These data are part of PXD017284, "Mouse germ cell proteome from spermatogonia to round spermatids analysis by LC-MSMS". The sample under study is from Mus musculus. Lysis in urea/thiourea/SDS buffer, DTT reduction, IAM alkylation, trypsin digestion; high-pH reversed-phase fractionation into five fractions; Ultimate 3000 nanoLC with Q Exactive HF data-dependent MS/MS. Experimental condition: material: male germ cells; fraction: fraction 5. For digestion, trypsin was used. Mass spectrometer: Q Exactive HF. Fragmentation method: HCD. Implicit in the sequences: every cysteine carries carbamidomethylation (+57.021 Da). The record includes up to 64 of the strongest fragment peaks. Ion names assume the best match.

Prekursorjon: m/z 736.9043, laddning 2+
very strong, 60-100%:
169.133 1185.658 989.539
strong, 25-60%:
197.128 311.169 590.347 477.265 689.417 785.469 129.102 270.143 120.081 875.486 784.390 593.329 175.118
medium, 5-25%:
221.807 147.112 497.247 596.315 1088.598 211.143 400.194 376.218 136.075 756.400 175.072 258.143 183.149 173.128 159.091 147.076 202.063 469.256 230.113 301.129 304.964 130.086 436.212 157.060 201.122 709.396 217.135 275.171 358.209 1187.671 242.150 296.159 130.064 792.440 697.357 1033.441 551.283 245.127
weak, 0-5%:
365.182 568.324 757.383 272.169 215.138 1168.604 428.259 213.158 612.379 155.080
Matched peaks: 147.112 y(1) +K, 275.171 y(2) +Q, 376.218 y(3) +T, 477.265 y(4) +T, 590.347 y(5) +L, 689.417 y(6) +V, 875.486 y(7) +W, 989.539 y(8) +N, 1088.598 y(9) +V, 1185.658 y(10) +P, 593.329 y(10)^2, 175.072 b(2) +SS, 784.390 b(7), 129.102 y(1)-H2O, 130.086 y(1)-NH3, 258.143 y(2)-NH3, 358.209 y(3)-H2O, 157.060 b(2)-H2O, 270.143 b(3)-H2O, 147.076 a(2), 756.400 a(7), 169.133 internal PV-CO, 173.128 internal SL-CO, 183.149 internal LP-CO, 197.128 internal PV, 201.122 internal SL, 211.143 internal LP, 213.158 internal VL, 215.138 internal LT, 230.113 internal TQ, 301.129 internal NW, 311.169 internal PVN, 400.194 internal VNW, 497.247 internal PVNW, 596.315 internal PVNWV, 709.396 internal PVNWVL, 159.091 immonium W
Top hit: SSLPVNWVLTTQK (99%)
Elemental formula: C67H109N17O20
Calculated mass: 1471.8035 Da
Precursor error: -6.4 ppm
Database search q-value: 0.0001
Taxon: Mus musculus
Precursor neutral mass: 1471.794 Da